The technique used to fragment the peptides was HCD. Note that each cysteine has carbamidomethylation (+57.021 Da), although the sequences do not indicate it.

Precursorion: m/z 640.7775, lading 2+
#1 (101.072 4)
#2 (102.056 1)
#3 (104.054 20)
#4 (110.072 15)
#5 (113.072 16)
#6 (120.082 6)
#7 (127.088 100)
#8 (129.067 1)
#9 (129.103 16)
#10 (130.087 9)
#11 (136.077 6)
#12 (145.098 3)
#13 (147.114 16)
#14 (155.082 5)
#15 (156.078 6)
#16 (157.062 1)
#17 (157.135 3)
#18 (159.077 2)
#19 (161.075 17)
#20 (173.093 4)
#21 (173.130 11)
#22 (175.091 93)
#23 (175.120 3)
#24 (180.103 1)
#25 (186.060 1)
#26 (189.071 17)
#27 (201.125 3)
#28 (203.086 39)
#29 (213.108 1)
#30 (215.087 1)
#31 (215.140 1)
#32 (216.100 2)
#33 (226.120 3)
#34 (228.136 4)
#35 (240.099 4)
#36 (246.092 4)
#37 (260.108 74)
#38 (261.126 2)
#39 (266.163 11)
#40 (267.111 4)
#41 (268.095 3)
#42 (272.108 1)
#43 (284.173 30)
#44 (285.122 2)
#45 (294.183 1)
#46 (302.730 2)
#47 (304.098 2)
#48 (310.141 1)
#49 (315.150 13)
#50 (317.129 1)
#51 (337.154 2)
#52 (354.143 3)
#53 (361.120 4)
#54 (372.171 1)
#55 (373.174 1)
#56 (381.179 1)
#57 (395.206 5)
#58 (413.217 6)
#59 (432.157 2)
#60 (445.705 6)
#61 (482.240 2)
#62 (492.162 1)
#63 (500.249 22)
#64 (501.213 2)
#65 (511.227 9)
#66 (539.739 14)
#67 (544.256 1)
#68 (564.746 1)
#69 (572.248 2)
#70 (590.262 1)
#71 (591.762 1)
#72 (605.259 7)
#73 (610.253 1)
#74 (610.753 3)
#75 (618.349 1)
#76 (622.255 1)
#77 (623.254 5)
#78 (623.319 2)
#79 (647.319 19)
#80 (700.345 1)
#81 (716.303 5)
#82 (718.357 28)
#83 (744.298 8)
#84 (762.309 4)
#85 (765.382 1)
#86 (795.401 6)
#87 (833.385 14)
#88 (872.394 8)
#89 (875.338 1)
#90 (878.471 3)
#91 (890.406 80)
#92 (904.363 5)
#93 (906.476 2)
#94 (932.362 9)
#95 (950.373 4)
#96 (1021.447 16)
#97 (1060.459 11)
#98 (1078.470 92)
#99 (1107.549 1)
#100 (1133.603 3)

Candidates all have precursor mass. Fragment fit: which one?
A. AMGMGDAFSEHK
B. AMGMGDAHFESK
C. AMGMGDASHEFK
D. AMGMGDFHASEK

Option: A; peptide: AMGMGDAFSEHK. Matching the b and y ions to the spectrum gives 16 for A, 13 for B, 14 for C and 12 for D.

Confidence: 0.99
Marked peaks: 147.114 (y1); 284.173 (y2); 413.217 (y3); 500.249 (y4); 647.319 (y5); 718.357 (y6); 833.385 (y7); 890.406 (y8); 445.705 (y8^2); 1021.447 (y9); 511.227 (y9^2); 1078.470 (y10); 539.739 (y10^2); 605.259 (y11^2); 203.086 (b2); 260.108 (b3); 129.103 (y1-H2O); 130.087 (y1-NH3); 266.163 (y2-H2O); 395.206 (y3-H2O); 482.240 (y4-H2O); 700.345 (y6-H2O); 872.394 (y8-H2O); 1060.459 (y10-H2O); 175.091 (a2); 161.075 (int(MG-CO)); 189.071 (int(MG)); 246.092 (int(GMG)); 267.111 (int(EH)); 304.098 (int(MGD)); 354.143 (int(SEH)); 361.120 (int(GMGD)); 501.213 (int(FSEH)); 102.056 (imm E); 104.054 (imm M); 110.072 (imm H); 120.082 (imm F)